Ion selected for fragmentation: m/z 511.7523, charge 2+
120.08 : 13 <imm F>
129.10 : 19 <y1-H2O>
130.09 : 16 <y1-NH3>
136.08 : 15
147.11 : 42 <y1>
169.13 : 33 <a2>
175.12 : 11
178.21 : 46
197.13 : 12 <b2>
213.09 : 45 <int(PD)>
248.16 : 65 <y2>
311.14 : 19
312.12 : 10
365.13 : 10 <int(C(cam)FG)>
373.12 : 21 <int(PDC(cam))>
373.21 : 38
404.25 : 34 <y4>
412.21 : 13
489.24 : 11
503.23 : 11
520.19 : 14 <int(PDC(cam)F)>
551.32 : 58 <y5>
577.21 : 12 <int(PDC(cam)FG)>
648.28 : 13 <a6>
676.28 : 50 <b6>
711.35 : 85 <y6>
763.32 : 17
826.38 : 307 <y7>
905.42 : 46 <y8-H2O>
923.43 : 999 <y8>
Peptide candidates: {"VPDC(cam)FGVTK": "99%"}
PTMs: carbamidomethylation on C4 | Monoisotopic mass: 1021.4903 Da | Share of listed intensity explained: 91% | Neutral mass: 1021.490 Da

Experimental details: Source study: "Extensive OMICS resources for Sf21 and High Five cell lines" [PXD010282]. Species in the dataset: Spodoptera frugiperda and Trichoplusia ni. Sample details: strain: High Five; material: cells; extract: tryptic peptides, high pH reversed-phase prefractionated; method: MaxQuant Andromeda peak list, HCD FTMS. The peptides come from proteins digested with trypsin. Fragment peaks have been charge-reduced to 1+ wherever their charge could be determined.